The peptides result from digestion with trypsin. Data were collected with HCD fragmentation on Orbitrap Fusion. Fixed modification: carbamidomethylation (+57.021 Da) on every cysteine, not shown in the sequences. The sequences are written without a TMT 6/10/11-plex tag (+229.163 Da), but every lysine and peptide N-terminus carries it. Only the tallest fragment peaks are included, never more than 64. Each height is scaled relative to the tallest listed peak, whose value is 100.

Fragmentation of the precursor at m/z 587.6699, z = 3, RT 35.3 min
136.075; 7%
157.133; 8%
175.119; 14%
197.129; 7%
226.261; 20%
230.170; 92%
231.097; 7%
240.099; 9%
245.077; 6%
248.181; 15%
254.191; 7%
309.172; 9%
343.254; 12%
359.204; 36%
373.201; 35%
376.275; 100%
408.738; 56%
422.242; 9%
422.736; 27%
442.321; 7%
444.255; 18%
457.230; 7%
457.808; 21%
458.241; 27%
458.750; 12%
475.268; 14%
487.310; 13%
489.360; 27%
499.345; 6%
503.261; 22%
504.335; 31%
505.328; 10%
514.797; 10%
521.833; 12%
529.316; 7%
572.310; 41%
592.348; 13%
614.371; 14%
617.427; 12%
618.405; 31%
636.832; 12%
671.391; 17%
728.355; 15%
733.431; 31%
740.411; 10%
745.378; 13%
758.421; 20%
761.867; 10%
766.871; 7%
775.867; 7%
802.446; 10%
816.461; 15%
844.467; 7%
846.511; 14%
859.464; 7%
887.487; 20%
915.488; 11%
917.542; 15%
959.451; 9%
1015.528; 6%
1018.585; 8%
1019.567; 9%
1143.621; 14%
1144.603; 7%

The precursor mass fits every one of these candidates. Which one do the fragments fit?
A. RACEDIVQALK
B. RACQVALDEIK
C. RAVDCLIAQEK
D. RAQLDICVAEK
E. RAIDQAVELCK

B; RACQVALDEIK. The b and y ions that match come to 4 for A, 15 for B, 3 for C, 2 for D and 1 for E.

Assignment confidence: fairly confident, 90%
Annotated peaks:
376.275: y_1
230.170: tag ion
572.310: b_8++
373.201: b_4++
618.405: y_3
733.431: y_4
489.360: y_2
422.736: b_5++
917.542: y_6
846.511: y_5
1143.621: b_8
636.832: b_9++
915.488: b_6
514.797: b_7++
309.172: b_3++
844.467: b_5